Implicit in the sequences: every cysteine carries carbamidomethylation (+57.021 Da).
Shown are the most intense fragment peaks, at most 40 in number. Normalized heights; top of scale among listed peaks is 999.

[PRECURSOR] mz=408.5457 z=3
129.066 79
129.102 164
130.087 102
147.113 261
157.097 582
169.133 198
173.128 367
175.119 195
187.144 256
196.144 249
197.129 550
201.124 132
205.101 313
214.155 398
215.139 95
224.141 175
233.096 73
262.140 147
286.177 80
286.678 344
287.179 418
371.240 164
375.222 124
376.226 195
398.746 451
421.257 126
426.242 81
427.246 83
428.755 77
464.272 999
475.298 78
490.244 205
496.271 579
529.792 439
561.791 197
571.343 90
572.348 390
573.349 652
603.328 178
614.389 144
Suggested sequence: TMADRILTM[Oxidation]R, 90%
Mods: oxidation on M9
Calculated monoisotopic mass: 1222.6162 Da
Error: -0.8 ppm
Matched intensity: 27%
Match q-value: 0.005
Residues the ladder does not order: A3-M9
What each peak is:
129.066 79 (none)
129.102 164 (none)
130.087 102 (none)
147.113 261 (none)
157.097 582 (none)
169.133 198 (none)
173.128 367 (none)
175.119 195 (y1)
187.144 256 (none)
196.144 249 (none)
197.129 550 (none)
201.124 132 (none)
205.101 313 (a2)
214.155 398 (none)
215.139 95 (none)
224.141 175 (none)
233.096 73 (b2)
262.140 147 (none)
286.177 80 (none)
286.678 344 (none)
287.179 418 (none)
371.240 164 (none)
375.222 124 (none)
376.226 195 (none)
398.746 451 (none)
421.257 126 (none)
426.242 81 (none)
427.246 83 (none)
428.755 77 (none)
464.272 999 (y8-CH4SO 2+)
475.298 78 (none)
490.244 205 (none)
496.271 579 (y8 2+)
529.792 439 (y9-CH4SO 2+)
561.791 197 (y9 2+)
571.343 90 (none)
572.348 390 (none)
573.349 652 (none)
603.328 178 (none)
614.389 144 (none)

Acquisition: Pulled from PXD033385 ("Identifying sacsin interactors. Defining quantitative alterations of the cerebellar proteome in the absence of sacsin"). The study covers Homo sapiens and Mus musculus. Experimental condition: strain: C57BL/6; material: cerebellum; genotype: Sacs knockout; extract: whole tissue lysate (8 M urea); method: Orbitrap Exploris 480. For digestion, trypsin was used. Peptide fragmentation: HCD.